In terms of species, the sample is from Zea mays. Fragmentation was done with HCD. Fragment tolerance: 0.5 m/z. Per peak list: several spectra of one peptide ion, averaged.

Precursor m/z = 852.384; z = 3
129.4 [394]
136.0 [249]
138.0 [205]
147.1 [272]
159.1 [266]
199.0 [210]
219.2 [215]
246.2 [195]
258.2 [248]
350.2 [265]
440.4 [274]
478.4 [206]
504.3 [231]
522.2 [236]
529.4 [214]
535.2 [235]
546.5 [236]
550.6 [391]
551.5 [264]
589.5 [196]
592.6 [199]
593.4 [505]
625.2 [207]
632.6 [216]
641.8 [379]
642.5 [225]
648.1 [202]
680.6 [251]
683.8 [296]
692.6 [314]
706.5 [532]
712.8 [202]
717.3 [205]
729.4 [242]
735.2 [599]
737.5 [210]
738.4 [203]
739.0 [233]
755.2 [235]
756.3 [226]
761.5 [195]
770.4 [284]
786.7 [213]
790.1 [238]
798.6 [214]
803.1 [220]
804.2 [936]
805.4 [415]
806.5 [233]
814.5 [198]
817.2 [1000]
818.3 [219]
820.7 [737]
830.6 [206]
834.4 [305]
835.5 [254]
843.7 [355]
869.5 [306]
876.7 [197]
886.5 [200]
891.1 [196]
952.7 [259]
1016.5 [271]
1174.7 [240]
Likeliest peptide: VLHFHNNM(+15.99)TGDEGAM(+15.99)YIAEM(+15.99)VK (90%)
Intensity explained: 26%; Cleavages seen: 10 of 21
Fragment ions: 147.1 is y1 | 246.2 is y2 | 522.2 is y4 | 593.4 is y5 | 706.5 is y6 | 869.5 is y7 | 1016.5 is y8 | 350.2 is b3 | 641.8 is b11²⁺ | 735.2 is b13²⁺ | 770.4 is b14²⁺ | 843.7 is b15²⁺ | 504.3 is y4-H2O | 761.5 is b14-H2O²⁺ | 136.0 is Imm-Y